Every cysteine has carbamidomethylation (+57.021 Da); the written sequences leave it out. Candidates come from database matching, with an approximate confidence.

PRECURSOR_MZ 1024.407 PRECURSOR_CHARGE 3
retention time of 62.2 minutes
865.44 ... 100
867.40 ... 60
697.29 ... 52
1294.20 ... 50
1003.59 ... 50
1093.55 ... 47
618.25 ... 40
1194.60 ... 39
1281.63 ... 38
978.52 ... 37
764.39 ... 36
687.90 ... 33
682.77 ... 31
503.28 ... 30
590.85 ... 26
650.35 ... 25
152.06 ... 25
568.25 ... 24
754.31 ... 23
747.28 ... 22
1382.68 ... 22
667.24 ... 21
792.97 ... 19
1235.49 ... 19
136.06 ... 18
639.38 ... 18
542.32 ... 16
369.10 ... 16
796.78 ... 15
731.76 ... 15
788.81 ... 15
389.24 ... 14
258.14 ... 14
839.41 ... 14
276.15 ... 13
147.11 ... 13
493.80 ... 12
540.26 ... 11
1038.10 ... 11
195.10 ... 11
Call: MADHLEGLS[+79.9663]S[+79.9663]DDEETSTDITNFNLEK
Match confidence: 99%
Theoretical neutral mass: 3070.2040 Da; Share of listed intensity explained: 59%; Backbone bonds with an ion: 16 of 25; From protein: PAX3- and PAX7-binding protein 1 (PAXBP1, Q9Y5B6); Measured neutral mass: 3070.199 Da
Peak identities: {"865.44": "y7", "867.40": "b8", "697.29": "b6", "1093.55": "y9", "1194.60": "y10", "1281.63": "y11", "978.52": "y8", "764.39": "y6", "503.28": "y4", "650.35": "y5", "568.25": "b5", "754.31": "b7", "1382.68": "y12", "667.24": "b12-H3PO4 2+", "731.76": "b13-H3PO4 2+", "389.24": "y3", "258.14": "y2-H2O", "839.41": "a8", "276.15": "y2", "147.11": "y1", "540.26": "a5"}

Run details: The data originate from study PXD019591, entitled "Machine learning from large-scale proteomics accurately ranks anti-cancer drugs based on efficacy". The specimen is from Homo sapiens. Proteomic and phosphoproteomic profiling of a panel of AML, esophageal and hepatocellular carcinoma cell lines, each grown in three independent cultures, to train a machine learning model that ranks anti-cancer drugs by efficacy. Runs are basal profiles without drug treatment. Sample details: material: cancer cell line. Cleaved with trypsin. Spectrometer: Q Exactive Plus.